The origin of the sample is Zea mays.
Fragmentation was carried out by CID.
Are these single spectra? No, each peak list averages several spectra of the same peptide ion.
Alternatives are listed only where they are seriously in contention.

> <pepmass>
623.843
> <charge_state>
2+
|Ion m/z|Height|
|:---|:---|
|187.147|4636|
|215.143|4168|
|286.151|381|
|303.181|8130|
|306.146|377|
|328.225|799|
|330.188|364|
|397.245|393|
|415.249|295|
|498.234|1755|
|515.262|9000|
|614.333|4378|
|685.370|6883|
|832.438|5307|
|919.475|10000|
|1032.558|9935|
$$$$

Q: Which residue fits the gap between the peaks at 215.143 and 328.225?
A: With a residue mass of 113.084, leucine or isoleucine (L/I) matches the gap of 113.082.

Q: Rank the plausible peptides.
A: TILSFAVPDQR
Chance of being right: 0.99

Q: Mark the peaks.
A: a2+ = 187.147, b2+ = 215.143, y2-NH3+ = 286.151, y2+ = 303.181, SFA internal = 306.146, b3+ = 328.225, b4-H2O+ = 397.245, y4-NH3+ = 498.234, y4+ = 515.262, y5+ = 614.333, y6+ = 685.370, y7+ = 832.438, y8+ = 919.475, y9+ = 1032.558

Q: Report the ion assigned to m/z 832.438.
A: The ion y7+ accounts for m/z 832.438: the last 7 residues (FAVPDQR), charge 1+.